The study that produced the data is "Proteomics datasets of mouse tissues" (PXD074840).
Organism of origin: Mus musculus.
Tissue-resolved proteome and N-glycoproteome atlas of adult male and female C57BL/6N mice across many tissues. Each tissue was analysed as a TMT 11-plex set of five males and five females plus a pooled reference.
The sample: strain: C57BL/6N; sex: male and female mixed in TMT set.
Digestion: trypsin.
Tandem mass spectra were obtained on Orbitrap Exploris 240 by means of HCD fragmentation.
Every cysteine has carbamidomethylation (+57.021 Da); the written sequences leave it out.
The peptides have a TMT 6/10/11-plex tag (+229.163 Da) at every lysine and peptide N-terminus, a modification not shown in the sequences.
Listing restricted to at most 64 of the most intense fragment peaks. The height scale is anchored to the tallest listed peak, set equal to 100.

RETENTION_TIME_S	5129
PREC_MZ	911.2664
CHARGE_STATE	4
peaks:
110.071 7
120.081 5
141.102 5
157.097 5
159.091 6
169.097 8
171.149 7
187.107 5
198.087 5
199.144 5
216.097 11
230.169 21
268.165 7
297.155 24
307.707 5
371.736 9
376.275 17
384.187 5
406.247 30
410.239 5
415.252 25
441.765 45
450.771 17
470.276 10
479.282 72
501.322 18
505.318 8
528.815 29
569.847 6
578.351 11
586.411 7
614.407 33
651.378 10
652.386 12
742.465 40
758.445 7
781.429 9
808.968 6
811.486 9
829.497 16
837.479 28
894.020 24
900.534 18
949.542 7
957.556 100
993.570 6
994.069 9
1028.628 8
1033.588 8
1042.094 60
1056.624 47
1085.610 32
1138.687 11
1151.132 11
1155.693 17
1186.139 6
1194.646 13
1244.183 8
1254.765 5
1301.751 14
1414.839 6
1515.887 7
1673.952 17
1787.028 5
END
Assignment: ISALQSAGVVVSMSPAQLGTTIYKEFEK (near certain)
Modifications: only the fixed ones | Elemental formula: C156[13C]12H276N35[15N]3O48S | Theoretical neutral mass: 3641.0359 Da | Protein: Succinate--CoA ligase [ADP/GDP-forming] subunit alpha, mitochondrial (Suclg1, Q9WUM5) | Protein positions: 315-342 | Species: Mus musculus | Residues the ladder does not order: I1-A3, A16-Q17
Fragment annotation: F immonium 120.081, internal PA-CO 141.102, internal GV 157.097, internal PA 169.097, internal VV-CO 171.149, internal VS 187.107, internal QS-H2O 198.087, internal VV 199.144, internal QS 216.097, cleaved tag 230.169, internal PAQ 297.155, y1 376.275, internal SPAQ 384.187, internal PAQL 410.239, b3 501.322, y2 505.318, y5^2 569.847, a4 586.411, b4 614.407, y6^2 651.378, y3 652.386, b5 742.465, y8^2 758.445, y4 781.429, y9^2 808.968, b6-H2O 811.486, b6 829.497, y10^2 837.479, y11^2 894.020, b7 900.534, y12-NH3^2 949.542, b8 957.556, y13^2 993.570, y13^2 13C 994.069, a9 1028.628, y14-NH3^2 1033.588, y14^2 1042.094, b9 1056.624, y15^2 1085.610, y5 1138.687, y16^2 1151.132, b10 1155.693, y17-NH3^2 1186.139, y17^2 1194.646, y18^2 1244.183, b11 1254.765, y6 1301.751, y7 1414.839, y8 1515.887, y10 1673.952, y11 1787.028